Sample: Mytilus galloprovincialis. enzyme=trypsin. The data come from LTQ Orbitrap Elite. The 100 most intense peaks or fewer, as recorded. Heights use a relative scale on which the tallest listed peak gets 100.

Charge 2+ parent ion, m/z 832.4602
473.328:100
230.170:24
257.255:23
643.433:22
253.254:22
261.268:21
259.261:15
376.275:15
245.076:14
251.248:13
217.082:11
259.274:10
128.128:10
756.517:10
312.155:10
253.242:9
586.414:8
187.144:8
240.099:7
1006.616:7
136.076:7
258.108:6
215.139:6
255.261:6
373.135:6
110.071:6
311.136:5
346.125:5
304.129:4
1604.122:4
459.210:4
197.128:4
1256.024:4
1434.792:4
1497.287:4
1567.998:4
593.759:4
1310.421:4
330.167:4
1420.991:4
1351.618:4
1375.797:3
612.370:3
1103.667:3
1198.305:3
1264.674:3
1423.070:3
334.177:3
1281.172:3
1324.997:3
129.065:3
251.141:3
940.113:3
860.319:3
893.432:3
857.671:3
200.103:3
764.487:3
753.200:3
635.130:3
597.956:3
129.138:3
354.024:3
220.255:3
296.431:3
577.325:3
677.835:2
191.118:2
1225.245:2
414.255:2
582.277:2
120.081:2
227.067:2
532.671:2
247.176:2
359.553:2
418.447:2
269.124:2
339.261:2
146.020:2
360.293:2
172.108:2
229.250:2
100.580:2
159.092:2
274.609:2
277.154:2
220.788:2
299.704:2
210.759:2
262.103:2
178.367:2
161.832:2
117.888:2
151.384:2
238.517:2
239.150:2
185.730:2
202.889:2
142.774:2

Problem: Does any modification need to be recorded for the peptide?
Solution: Yes, the peptide is modified: a TMT 6/10/11-plex tag on K13.

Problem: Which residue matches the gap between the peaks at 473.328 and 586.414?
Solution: Between the peaks lies a gap of 113.086, matching leucine or isoleucine (L/I), for which the residue mass is 113.084.

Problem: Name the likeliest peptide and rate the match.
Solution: LTDEQASYLGLPK(+229.16) [99%]

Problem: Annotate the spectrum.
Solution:
  376.275 y1
  473.328 y2
  586.414 y3
  643.433 y4
  756.517 y5
  1006.616 y7
  215.139 b2
  330.167 b3
  459.210 b4
  197.128 b2-H2O
  312.155 b3-H2O
  187.144 a2
  334.177 int. YLG
  346.125 int. TDE
  373.135 int. DEQ
  136.076 imm. Y
  230.170 intact tag
  128.128 tag reporter
  129.138 tag reporter

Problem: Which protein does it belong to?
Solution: Adenosylhomocysteinase (MGAL_10B091492, A0A8B6DSL8), residues 410 to 422.